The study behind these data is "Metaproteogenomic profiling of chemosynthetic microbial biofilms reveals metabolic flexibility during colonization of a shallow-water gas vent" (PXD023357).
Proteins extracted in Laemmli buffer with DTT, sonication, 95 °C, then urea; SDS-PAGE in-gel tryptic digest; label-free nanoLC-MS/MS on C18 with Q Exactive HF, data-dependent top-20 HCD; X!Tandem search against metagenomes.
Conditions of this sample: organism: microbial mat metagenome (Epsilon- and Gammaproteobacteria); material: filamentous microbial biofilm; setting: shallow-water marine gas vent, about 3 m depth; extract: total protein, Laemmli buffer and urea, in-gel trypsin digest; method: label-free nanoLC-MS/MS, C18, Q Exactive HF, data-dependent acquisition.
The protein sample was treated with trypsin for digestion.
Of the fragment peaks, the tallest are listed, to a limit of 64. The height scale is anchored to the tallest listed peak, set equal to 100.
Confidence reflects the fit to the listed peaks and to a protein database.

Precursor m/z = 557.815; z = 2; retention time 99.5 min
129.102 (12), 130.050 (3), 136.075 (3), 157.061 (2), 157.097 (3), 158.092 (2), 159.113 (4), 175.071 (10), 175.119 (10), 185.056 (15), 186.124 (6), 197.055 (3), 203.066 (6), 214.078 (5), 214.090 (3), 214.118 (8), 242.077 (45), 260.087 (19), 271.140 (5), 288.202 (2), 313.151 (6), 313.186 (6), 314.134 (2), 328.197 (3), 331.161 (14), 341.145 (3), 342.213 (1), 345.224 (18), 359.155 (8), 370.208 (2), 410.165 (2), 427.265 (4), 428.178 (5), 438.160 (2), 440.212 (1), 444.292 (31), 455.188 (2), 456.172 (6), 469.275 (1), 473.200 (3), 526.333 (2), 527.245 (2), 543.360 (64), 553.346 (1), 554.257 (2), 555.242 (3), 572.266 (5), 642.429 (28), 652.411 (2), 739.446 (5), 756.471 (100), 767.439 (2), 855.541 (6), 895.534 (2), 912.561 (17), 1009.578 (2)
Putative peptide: DSGVNVVVGLR (0.99)
Modifications: none
Calculated monoisotopic mass: 1113.6142 Da
Backbone bonds with an ion: 9 of 10
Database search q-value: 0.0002
Observed mass: 1113.615 Da
Ion assignments: 756.471 -> y7 | 543.360 -> y5 | 242.077 -> b3-H2O | 444.292 -> y4 | 642.429 -> y6 | 260.087 -> b3 | 345.224 -> y3 | 912.561 -> y9 | 185.056 -> b2-H2O | 331.161 -> a4 | 129.102 -> internal GV-CO | 175.119 -> y1 | 175.071 -> a2 | 214.118 -> internal VN | 359.155 -> b4 | 456.172 -> b5-NH3 | 203.066 -> b2 | 855.541 -> y8 | 186.124 -> internal VN-CO | 313.186 -> internal VNV | 271.140 -> internal GVN | 739.446 -> y7-NH3 | 572.266 -> b6 | 427.265 -> y4-NH3 | 328.197 -> y3-NH3 | 157.097 -> internal GV | 555.242 -> b6-NH3 | 341.145 -> b4-H2O | 473.200 -> b5 | 370.208 -> internal GVNV | 455.188 -> b5-H2O | 895.534 -> y9-NH3 | 288.202 -> y2 | 554.257 -> b6-H2O | 158.092 -> y1-NH3 | 526.333 -> y5-NH3